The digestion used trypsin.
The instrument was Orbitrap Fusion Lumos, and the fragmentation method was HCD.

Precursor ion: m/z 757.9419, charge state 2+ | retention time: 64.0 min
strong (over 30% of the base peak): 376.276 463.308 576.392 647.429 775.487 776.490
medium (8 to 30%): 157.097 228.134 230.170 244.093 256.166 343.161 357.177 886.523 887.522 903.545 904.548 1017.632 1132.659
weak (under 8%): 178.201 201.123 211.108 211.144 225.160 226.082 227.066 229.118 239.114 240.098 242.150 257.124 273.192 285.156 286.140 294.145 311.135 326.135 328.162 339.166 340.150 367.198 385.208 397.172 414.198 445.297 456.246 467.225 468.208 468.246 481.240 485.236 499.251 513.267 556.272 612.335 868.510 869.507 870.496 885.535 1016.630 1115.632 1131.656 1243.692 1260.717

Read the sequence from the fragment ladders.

At charge 2+, a precursor m/z of 757.9419 gives a neutral mass of 1513.869 Da.

We read the y series from the C-terminus, starting from water plus a proton (19.018):
y1 376.276: +357.258 = K(+229.16)
y2 463.308: +87.032 = S
y3 576.392: +113.084 = L/I
y4 647.429: +71.037 = A
y5 775.487: +128.058 = Q
y6 903.545: +128.058 = Q
y7 1016.630: +113.085 = L/I
y8 1131.656: +115.026 = D
Last y ion to MH+: 383.22 = an unresolved gap

Series: b; read from: N-terminus; start: a proton (1.007):
b 157.097: +156.090 = a gap that could be R, or G + V
b 256.166: +99.069 = V
b 499.251: +243.085 = a gap that could be D + Q, or E + N, or G + W
b 612.335: +113.084 = L/I

Joining the ladders at b 256.166 and y 1131.656: 128.06 = Q

These singly charged ions give only part of the sequence: (156.090 Da)VQDLQQALSK[TMT6plex]. L is written for L/I.

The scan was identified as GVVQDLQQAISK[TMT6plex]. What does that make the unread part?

156.090: GV, 156.090 by calculation
The whole peptide comes to 1513.867 Da, against 1513.869 measured.

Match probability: 0.99
Assigned peaks:
mz,ion
376.276,y1
463.308,y2
576.392,y3
647.429,y4
775.487,y5
903.545,y6
1016.630,y7
1131.656,y8
157.097,b2
256.166,b3
499.251,b5
612.335,b6
445.297,y2-H2O
885.535,y6-H2O
886.523,y6-NH3
367.198,b4-NH3
481.240,b5-H2O
201.123,internal IS
228.134,internal VQ
229.118,internal DL
242.150,internal LQ
244.093,internal QD
257.124,internal QQ
328.162,internal QQA
343.161,internal VQD
357.177,internal QDL
456.246,internal VQDL
485.236,internal QDLQ
230.170,intact tag